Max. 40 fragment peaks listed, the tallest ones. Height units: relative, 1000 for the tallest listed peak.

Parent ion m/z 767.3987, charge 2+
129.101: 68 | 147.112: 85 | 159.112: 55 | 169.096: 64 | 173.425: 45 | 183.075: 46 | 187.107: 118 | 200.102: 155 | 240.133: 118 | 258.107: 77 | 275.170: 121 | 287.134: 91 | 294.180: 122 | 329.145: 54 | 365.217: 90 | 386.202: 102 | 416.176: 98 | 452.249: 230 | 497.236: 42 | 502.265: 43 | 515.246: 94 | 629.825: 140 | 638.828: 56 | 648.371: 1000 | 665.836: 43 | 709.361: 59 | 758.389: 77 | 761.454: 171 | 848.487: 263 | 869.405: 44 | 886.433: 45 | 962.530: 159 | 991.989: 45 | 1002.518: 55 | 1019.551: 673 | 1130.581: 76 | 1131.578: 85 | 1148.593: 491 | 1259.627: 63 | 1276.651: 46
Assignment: VSAQEGNSLPVSAFK
Conf.: confident
Chemical formula: C67H108N18O23; Monoisotopic mass: 1532.7835 Da; Mass error: -0.4 ppm; Explained intensity: 94%; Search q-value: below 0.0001; Source protein: Pyruvate synthase (nifJ, C0D1Y1); Residues: 187-201
Identified fragments:
129.101: 68 <y(1)-18> | 147.112: 85 <y(1)> | 159.112: 55 <a(2)> | 169.096: 64 <b(2)-18> | 173.425: 45 <?> | 183.075: 46 <?> | 187.107: 118 <b(2)> | 200.102: 155 <int(AQ)> | 240.133: 118 <b(3)-18> | 258.107: 77 <int(QE)> | 275.170: 121 <?> | 287.134: 91 <int(SAQ)> | 294.180: 122 <y(2)> | 329.145: 54 <int(AQE)> | 365.217: 90 <y(3)> | 386.202: 102 <b(4)> | 416.176: 98 <int(SAQE)> | 452.249: 230 <y(4)> | 497.236: 42 <b(5)-18> | 502.265: 43 <int(PVSAF)> | 515.246: 94 <b(5)> | 629.825: 140 <y(12)-18^2+> | 638.828: 56 <y(12)^2+> | 648.371: 1000 <y(6)> | 665.836: 43 <y(13)-17^2+> | 709.361: 59 <?> | 758.389: 77 <precursor-18^2+> | 761.454: 171 <y(7)> | 848.487: 263 <y(8)> | 869.405: 44 <b(9)-17> | 886.433: 45 <b(9)> | 962.530: 159 <y(9)> | 991.989: 45 <?> | 1002.518: 55 <y(10)-17> | 1019.551: 673 <y(10)> | 1130.581: 76 <y(11)-18> | 1131.578: 85 <y(11)-18 iso1> | 1148.593: 491 <y(11)> | 1259.627: 63 <y(12)-17> | 1276.651: 46 <y(12)>

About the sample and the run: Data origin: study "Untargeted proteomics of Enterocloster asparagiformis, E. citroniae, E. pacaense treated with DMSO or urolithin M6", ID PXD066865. Experimental condition: material: cell lysate; treatment: vehicle (DMSO); time: 4 h. The proteins had been digested by trypsin. Instrument for these spectra: Orbitrap Fusion.